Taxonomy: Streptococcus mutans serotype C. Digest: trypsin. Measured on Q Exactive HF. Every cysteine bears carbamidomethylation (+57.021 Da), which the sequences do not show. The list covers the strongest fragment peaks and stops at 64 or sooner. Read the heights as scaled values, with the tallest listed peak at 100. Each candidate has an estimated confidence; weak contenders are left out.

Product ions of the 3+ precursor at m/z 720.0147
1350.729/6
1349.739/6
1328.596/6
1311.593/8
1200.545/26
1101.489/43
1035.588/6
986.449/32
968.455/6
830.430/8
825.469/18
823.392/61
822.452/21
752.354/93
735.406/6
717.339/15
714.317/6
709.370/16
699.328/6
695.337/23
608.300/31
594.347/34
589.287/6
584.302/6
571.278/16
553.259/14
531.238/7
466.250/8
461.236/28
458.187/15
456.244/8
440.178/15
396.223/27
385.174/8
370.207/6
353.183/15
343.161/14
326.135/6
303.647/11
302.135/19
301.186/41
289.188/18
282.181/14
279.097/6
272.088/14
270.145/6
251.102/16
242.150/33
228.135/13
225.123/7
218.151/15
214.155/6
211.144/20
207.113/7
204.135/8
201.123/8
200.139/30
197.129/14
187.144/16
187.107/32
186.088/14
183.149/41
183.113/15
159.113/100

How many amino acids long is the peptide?
It has 21 residues.

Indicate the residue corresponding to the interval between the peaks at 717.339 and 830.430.
Delta = 113.091; match: leucine or isoleucine (L/I) (residue mass 113.084).

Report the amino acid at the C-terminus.
K, lysine.

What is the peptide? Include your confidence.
{"SVDSSIQIQVDYAGSFGDAAK": "99%"}

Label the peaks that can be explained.
- 218.151: y2
- 289.188: y3
- 461.236: y5
- 608.300: y6
- 695.337: y7
- 752.354: y8
- 823.392: y9
- 986.449: y10
- 1101.489: y11
- 1200.545: y12
- 1328.596: y13
- 187.107: b2
- 302.135: b3
- 589.287: b6
- 717.339: b7
- 830.430: b8
- 200.139: y2-H2O
- 201.123: y2-NH3
- 968.455: y10-H2O
- 1311.593: y13-NH3
- 458.187: b5-H2O
- 571.278: b6-H2O
- 699.328: b7-H2O
- 159.113: a2
- 214.155: int IQ-CO
- 228.135: int QV
- 242.150: int IQ
- 251.102: int DY-CO
- 279.097: int DY
- 343.161: int QVD
- 370.207: int QIQ
- 456.244: int IQVD

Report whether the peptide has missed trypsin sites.
Missed sites: 0.

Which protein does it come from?
BMP family protein (lpp, Q4U3W7), residues 188 to 208.

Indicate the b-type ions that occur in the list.
b2, b3, b6, b7 and b8.

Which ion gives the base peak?
The ion a2 gives the peak at m/z 159.113; it corresponds to the first 2 residues (SV), charge 1+, minus CO.